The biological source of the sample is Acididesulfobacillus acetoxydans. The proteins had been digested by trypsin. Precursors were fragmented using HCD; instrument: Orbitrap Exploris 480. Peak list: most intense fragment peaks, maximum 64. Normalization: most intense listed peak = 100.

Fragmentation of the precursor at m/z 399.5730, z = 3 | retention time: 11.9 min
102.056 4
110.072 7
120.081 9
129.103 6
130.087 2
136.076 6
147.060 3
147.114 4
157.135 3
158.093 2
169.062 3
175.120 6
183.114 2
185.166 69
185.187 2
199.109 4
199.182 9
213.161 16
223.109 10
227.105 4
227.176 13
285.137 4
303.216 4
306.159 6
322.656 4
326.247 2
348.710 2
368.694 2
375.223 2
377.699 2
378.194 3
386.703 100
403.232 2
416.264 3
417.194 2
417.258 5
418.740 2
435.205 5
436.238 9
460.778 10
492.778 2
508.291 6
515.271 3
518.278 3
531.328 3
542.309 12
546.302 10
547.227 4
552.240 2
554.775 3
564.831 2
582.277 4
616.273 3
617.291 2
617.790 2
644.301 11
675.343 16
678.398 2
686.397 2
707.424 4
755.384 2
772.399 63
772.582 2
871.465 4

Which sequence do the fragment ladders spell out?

The precursor sits at m/z 399.5730 with charge 3+, so the neutral mass is 1195.697 Da.

y series read C-terminus first; origin at water plus a proton (19.018):
y1 147.114: +128.096 = K
y2 303.216: +156.102 = R
y3 417.258: +114.042 = N
y4 546.302: +129.044 = E
y5 675.343: +129.041 = E
y6 772.399: +97.056 = P
y7 871.465: +99.066 = V
Remaining mass between the last y ion and MH+: 325.24 = a gap of unknown composition

Series: b; read from: N-terminus; start: a proton (1.007):
b2 213.161: +212.154 = a gap that fits L/I + V (order open)
b3 326.247: +113.086 = L/I

Sequence with mass gaps: {212.154}LVPEENRK. Any L could be I.

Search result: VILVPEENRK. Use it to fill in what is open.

- VI: calculated 212.152, observed 212.154
Calculated mass 1195.692 Da; observed 1195.697 Da.

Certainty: very strong
What each peak is: 147.11 [y1]; 303.22 [y2]; 417.26 [y3]; 546.30 [y4]; 675.34 [y5]; 772.40 [y6]; 386.70 [y6^2]; 871.47 [y7]; 436.24 [y7^2]; 492.78 [y8^2]; 213.16 [b2]; 326.25 [b3]; 129.10 [y1-H2O]; 130.09 [y1-NH3]; 377.70 [y6-H2O^2]; 378.19 [y6-NH3^2]; 185.17 [a2]; 199.11 [internal-PE-CO]; 199.18 [internal-IL-CO]; 227.11 [internal-PE]; 227.18 [internal-IL]; 102.06 [immonium E]